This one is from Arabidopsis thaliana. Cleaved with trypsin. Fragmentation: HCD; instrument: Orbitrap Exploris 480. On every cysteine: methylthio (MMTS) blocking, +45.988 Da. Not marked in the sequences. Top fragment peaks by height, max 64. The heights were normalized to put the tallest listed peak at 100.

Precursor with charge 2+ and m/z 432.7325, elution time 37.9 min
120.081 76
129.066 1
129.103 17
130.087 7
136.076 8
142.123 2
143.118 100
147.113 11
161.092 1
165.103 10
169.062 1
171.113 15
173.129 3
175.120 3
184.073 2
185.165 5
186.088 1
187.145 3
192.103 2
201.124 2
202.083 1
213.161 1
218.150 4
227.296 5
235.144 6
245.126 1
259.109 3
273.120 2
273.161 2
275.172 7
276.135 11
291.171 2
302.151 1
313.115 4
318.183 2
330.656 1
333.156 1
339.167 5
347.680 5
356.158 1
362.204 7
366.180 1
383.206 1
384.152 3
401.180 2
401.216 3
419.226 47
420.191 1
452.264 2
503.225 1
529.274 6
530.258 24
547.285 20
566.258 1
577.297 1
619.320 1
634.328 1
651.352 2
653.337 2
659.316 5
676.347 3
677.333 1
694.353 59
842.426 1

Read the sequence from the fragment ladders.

The precursor's neutral mass is 863.450 Da, given m/z 432.7325 and charge 2+.

The y-ion series, read from the C-terminus, with a start of 19.018 (water plus a proton):
y1 147.113: +128.095 = K
y2 218.150: +71.037 = A
y3 275.172: +57.022 = G
y4 362.204: +87.032 = S
y5 419.226: +57.022 = G
y6 547.285: +128.059 = Q
y7 694.353: +147.068 = F
Gap between the last y ion and the whole peptide (MH+): 170.10 = perhaps A + V, or G + L/I (order unknown)

Beginning at a proton (1.007), read the b ions from the N-terminus:
b2 171.113: +170.106 = perhaps A + V, or G + L/I (order unknown)
b3 318.183: +147.070 = F

From these steps alone: (170.106 Da)FQGSGAK.

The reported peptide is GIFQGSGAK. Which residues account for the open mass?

170.106 Da is GI, whose residues add up to 170.106.
Calculated mass 863.450 Da; observed 863.450 Da.

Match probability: 0.99
Annotation:
imm F	120.081
internal-GA	129.066
y1-H2O	129.103
y1-NH3	130.087
a2	143.118
y1	147.113
b2	171.113
internal-GSG-H2O	184.073
internal-QG	186.088
y2-NH3	201.124
internal-GSG	202.083
y2	218.150
internal-QGS	273.120
y3	275.172
internal-FQ	276.135
b3	318.183
internal-FQG	333.156
y7-NH3++	339.167
y7++	347.680
y4	362.204
y5-H2O	401.216
y5	419.226
internal-FQGS	420.191
y6-H2O	529.274
y6-NH3	530.258
y6	547.285
y7-H2O	676.347
y7-NH3	677.333
y7	694.353